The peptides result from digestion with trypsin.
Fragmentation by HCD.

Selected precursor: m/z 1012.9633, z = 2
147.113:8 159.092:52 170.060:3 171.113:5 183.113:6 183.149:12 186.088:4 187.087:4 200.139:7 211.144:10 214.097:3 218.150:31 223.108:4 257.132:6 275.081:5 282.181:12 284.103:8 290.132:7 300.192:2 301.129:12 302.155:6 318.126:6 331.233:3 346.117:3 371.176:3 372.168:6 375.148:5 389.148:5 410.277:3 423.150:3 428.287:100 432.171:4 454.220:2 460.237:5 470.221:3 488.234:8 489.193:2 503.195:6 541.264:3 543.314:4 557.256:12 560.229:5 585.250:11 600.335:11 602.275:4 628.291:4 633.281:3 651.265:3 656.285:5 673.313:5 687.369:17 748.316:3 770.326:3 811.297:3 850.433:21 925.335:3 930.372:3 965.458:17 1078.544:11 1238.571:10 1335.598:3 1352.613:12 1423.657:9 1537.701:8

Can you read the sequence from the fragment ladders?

With a charge of 2+, the precursor at m/z 1012.9633 amounts to 2023.912 Da as a neutral molecule.

The y series goes from the C-terminus, and its starting value is water plus a proton (19.018):
y1 147.113: +128.095 = K
y2 218.150: +71.037 = A
y3 331.233: +113.083 = L/I
y4 428.287: +97.054 = P
y5 543.314: +115.027 = D
y6 600.335: +57.021 = G
y7 687.369: +87.034 = S
y8 850.433: +163.064 = Y
y9 965.458: +115.025 = D
y10 1078.544: +113.086 = L/I
y11 1238.571: +160.027 = C(+57.02)
y12 1352.613: +114.042 = N
y13 1423.657: +71.044 = A
y14 1537.701: +114.044 = N
Delta mass, final y ion to intact peptide (MH+): 487.22 = a gap (residues unknown)

From the N-terminus, the b series, with one proton (1.007) as its origin:
b2 171.113: +170.106 = maybe A + V, or G + L/I; order not shown
b3 302.155: +131.042 = M
b4 488.234: +186.079 = W
b5 602.275: +114.041 = N
b6 673.313: +71.038 = A

Partial sequence: {170.106}MWNANC[+57.0215]LDYSGDPLAK. Any L could be I.

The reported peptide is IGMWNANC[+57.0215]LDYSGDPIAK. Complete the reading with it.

The gap of 170.106 is IG, calculated 170.106.
The peptide's calculated mass is 2023.913 Da.

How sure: confident
Fragment matches: 428.287 [y4] | 159.092 [immonium W] | 218.150 [y2] | 850.433 [y8] | 965.458 [y9] | 687.369 [y7] | 301.129 [int(WN)] | 183.149 [int(PI-CO)] | 282.181 [int(PIA)] | 1352.613 [y12] | 585.250 [b5-NH3] | 600.335 [y6] | 1078.544 [y10] | 1238.571 [y11] | 211.144 [int(PI)] | 1423.657 [y13] | 1537.701 [y14] | 488.234 [b4] | 147.113 [y1] | 200.139 [y2-H2O] | 290.132 [int(MW-CO)] | 318.126 [int(MW)] | 503.195 [int(NC[+57.0215]LD)] | 302.155 [b3] | 372.168 [int(WNA)] | 171.113 [b2] | 460.237 [a4] | 375.148 [int(GMW)] | 656.285 [b6-NH3] | 389.148 [int(C[+57.0215]LD)] | 673.313 [b6] | 275.081 [int(NC[+57.0215])] | 543.314 [y5] | 186.088 [int(NA)] | 432.171 [int(MWN)] | 602.275 [b5] | 331.233 [y3] | 423.150 [int(DYSG)] | 770.326 [b7-NH3] | 410.277 [y4-H2O] | 1335.598 [y12-NH3] | 346.117 [int(ANC[+57.0215])] | 470.221 [b4-H2O] | 489.193 [int(GMWN)]